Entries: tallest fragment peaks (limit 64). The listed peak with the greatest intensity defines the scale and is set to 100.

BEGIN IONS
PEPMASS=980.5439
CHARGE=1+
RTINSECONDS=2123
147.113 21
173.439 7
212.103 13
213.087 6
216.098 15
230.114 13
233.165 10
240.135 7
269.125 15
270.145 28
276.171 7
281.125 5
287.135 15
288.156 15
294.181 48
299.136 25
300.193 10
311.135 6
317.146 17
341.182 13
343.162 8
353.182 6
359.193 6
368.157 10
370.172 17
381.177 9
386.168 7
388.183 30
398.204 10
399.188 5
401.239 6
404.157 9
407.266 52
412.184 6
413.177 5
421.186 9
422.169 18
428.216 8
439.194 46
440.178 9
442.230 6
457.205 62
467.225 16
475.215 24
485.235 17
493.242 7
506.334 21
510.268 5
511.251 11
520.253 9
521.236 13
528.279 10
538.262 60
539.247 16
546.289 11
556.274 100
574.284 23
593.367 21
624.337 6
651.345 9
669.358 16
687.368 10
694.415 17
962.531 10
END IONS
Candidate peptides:
* ASQTSVIFK: 0.99
Calculated monoisotopic mass: 979.5338 Da
Precursor mass error: +2.8 ppm
Explained intensity: 60%
Protein match: Zinc finger protein basonuclin-1 (BNC1, Q01954)
Position in protein: 814-822
Order taken from the database: A1-Q3
Peak identities:
147.113: y1 +K
294.181: y2 +F
407.266: y3 +I
506.334: y4 +V
593.367: y5 +S
694.415: y6 +T
287.135: b3 +ASQ
388.183: b4 +T
475.215: b5 +S
574.284: b6 +V
687.368: b7 +I
276.171: y2-H2O
370.172: b4-H2O
457.205: b5-H2O
556.274: b6-H2O
669.358: b7-H2O
546.289: a6
962.531: precursor-H2O
212.103: internal QT-H2O
216.098: internal SQ
230.114: internal QT
270.145: internal TSV-H2O
288.156: internal TSV
299.136: internal SQT-H2O
300.193: internal SVI
317.146: internal SQT
401.239: internal TSVI

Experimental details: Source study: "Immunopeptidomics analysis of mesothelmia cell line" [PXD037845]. The sample was obtained from Homo sapiens. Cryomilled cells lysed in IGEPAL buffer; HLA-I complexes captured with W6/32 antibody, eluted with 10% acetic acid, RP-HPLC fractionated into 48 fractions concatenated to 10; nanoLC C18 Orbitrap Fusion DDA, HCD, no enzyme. Protease: none. Instrument = Orbitrap Fusion.